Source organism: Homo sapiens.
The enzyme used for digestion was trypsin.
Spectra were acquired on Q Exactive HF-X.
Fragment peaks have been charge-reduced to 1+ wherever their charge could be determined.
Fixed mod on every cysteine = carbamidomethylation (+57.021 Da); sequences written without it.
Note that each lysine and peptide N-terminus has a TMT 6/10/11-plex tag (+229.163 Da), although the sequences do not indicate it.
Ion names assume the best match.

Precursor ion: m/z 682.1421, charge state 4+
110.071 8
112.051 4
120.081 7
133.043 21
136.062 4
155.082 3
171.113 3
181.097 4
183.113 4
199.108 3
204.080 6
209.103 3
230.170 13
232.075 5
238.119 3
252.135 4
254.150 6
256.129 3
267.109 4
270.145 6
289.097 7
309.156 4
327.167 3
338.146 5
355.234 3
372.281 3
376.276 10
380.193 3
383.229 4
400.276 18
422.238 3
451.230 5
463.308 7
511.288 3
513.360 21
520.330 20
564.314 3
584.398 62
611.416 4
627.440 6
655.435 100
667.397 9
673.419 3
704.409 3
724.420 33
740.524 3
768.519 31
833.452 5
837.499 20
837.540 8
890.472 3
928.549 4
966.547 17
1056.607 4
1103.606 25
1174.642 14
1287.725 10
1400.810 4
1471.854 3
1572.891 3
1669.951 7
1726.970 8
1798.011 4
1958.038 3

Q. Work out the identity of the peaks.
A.
- 376.28: y1 +K
- 463.31: y2 +S
- 520.33: y3 +G
- 667.40: y4 +F
- 724.42: y5 +G
- 837.50: y6 +I
- 966.55: y7 +E
- 1103.61: y8 +H
- 1174.64: y9 +A
- 1287.73: y10 +L
- 1400.81: y11 +L
- 1471.85: y12 +A
- 1572.89: y13 +T
- 1669.95: y14 +P
- 1726.97: y15 +G
- 1798.01: y16 +A
- 1958.04: y17 +C
- 400.28: b2 +GL
- 513.36: b3 +I
- 584.40: b4 +A
- 655.44: b5 +A
- 768.52: b6 +I
- 928.55: b7 +C
- 1056.61: b9 +AG
- 372.28: a2
- 627.44: a5
- 740.52: a6
- 155.08: int(GP)
- 171.11: int(IG)
- 181.10: int(PT-H2O)
- 199.11: int(PT)
- 204.08: int(CA-CO)
- 209.10: int(AH)
- 232.08: int(CA)
- 238.12: int(GPT-H2O)
- 252.14: int(PTA-H2O)
- 256.13: int(GPT)
- 267.11: int(HE)
- 270.15: int(PTA)
- 289.10: int(CAG)
- 327.17: int(AGPT)
- 338.15: int(AHE)
- 380.19: int(HEI)
- 383.23: int(PTAL)
- 451.23: int(LAHE)
- 110.07: Imm-H
- 120.08: Imm-F
- 133.04: Imm-C(cam)
- 230.17: cleaved tag

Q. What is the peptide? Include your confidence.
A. {"GLIAAICAGPTALLAHEIGFGSK": "99%"}

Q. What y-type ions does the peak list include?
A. y1, y2, y3, y4, y5, y6, y7, y8, y9, y10, y11, y12, y13, y14, y15, y16 and y17.

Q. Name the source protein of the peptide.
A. Parkinson disease protein 7 (PARK7, Q99497), residues 100 to 122.

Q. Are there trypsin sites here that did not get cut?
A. No site was missed.